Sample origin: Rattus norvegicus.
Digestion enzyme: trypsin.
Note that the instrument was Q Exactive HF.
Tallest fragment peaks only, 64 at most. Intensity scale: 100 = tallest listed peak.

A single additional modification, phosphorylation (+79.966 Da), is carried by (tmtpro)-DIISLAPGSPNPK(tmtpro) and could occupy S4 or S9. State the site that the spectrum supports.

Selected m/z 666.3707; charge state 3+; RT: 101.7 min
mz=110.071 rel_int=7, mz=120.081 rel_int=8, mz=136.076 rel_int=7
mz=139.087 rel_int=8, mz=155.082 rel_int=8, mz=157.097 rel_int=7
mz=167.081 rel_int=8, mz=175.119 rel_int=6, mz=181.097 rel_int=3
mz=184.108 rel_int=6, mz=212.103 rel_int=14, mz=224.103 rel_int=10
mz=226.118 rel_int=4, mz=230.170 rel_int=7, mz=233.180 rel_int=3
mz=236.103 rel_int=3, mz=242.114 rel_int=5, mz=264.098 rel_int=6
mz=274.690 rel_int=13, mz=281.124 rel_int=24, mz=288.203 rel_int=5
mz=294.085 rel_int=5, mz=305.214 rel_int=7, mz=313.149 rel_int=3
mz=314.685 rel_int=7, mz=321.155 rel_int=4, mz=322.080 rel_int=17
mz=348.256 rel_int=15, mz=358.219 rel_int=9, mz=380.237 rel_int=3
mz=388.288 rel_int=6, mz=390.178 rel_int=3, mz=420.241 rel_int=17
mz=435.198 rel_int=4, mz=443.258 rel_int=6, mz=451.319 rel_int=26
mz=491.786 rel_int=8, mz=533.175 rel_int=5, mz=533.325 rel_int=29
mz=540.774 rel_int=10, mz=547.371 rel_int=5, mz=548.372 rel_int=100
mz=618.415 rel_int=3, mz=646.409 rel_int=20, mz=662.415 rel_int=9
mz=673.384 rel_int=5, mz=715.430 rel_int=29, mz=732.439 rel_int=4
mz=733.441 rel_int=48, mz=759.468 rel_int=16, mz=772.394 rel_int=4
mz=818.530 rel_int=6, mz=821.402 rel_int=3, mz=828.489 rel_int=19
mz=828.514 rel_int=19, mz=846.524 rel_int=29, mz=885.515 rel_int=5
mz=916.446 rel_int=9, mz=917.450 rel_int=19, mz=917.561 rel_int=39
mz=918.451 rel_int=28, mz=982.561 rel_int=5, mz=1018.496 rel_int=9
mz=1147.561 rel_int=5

The residue carrying it is S9: (tmtpro)-DIISLAPGS(ph)PNPK(tmtpro). Placement on S9 fits b4 at 733.441, b5 at 846.524 and b6 at 917.561; placement on S4 does not.

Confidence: 99%
Ions assigned:
PG internal: 155.08
PN-CO internal: 184.11
PN internal: 212.10
APG internal: 226.12
y2^2: 274.69
whole tag: 305.21
PGS(ph) internal: 322.08
y4^2: 380.24
b1: 420.24
y6-H3PO4^2: 443.26
y1: 451.32
y7-H3PO4^2: 491.79
PGS(ph)PN internal: 533.18
b2: 533.33
y7^2: 540.77
y2: 548.37
a3: 618.42
b3: 646.41
y3: 662.42
b4-H2O: 715.43
b4: 733.44
y4: 759.47
a5: 818.53
y5-H3PO4: 828.49
b5-H2O: 828.51
b5: 846.52
y6-H3PO4: 885.52
b6: 917.56
y7-H3PO4: 982.56